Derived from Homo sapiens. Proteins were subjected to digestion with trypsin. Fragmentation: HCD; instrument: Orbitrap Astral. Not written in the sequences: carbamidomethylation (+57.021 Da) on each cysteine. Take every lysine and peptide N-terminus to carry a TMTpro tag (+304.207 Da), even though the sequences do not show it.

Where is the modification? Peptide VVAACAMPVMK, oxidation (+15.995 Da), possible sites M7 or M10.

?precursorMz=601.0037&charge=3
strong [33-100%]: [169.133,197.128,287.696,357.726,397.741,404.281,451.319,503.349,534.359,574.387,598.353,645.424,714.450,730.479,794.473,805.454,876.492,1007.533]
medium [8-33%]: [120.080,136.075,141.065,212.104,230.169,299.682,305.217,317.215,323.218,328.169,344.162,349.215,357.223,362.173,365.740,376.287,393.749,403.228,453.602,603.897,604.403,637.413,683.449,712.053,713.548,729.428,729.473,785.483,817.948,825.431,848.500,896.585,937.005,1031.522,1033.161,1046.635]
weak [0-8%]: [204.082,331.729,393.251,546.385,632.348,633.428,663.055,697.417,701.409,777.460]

Compatible with y4(2+) at 397.741, y2 at 598.353 and y4 at 794.473: M10. Not compatible: M7. The peptide is VVAACAMPVM[Oxidation]K, with the modification on M10.

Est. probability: 0.99
Peak labels: 169.13 internal PV-28 | 197.13 internal PV | 299.68 y2(2+) | 317.22 y3-64(2+) | 328.17 internal MPV | 344.16 internal PVM[Oxidation] | 349.22 y3(2+) | 365.74 y4-64(2+) | 376.29 a1 | 397.74 y4(2+) | 404.28 b1 | 451.32 y1 | 503.35 b2 | 534.36 y2-64 | 574.39 b3 | 598.35 y2 | 633.43 y3-64 | 645.42 b4 | 697.42 y3 | 730.48 y4-64 | 777.46 a5 | 794.47 y4 | 805.45 b5 | 848.50 a6 | 876.49 b6 | 1007.53 b7